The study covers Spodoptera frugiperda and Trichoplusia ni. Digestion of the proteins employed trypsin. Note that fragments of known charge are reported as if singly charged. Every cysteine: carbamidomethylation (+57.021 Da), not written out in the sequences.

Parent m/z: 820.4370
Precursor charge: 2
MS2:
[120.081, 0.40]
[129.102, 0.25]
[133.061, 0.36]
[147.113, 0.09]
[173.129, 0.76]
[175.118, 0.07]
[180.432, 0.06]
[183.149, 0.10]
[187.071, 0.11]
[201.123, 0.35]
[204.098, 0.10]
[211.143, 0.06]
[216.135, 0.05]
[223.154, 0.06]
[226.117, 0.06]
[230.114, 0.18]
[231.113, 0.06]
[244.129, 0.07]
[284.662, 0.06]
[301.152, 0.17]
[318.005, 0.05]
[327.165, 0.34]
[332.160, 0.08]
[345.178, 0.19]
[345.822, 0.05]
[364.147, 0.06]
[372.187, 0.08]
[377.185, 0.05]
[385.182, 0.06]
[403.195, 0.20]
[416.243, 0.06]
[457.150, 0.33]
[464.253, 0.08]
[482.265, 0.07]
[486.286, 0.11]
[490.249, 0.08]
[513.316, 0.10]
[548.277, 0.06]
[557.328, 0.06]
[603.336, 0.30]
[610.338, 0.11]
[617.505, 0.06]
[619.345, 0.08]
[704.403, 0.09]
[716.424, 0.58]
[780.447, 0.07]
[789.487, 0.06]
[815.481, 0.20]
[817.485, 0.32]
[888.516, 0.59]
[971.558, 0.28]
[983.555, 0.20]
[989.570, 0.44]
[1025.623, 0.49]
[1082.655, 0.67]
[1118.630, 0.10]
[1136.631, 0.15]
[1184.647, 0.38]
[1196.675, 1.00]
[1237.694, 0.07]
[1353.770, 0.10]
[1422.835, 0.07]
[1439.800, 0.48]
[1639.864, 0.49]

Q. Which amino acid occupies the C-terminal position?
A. It is asparagine (N).

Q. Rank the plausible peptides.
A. KIVTDFLATFTQAAN, probability 0.99

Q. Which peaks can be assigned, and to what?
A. b8 = 888.516; prec = 1639.864; b9 = 989.570; immonium F = 120.081; y1 = 133.061; b7 = 817.485; b9-H2O = 971.558; y4 = 403.195; internal TQA = 301.152; b10 = 1136.631; y2-NH3 = 187.071; b11-H2O(2+) = 610.338; b9-H2O(2+) = 486.286; b10-H2O = 1118.630; y2 = 204.098; b6 = 704.403; b11(2+) = 619.345; internal TQAA = 372.187; b11 = 1237.694; a7 = 789.487; b5 = 557.328; y4-H2O = 385.182; internal FTQ = 377.185

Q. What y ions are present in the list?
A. y1, y2 and y4.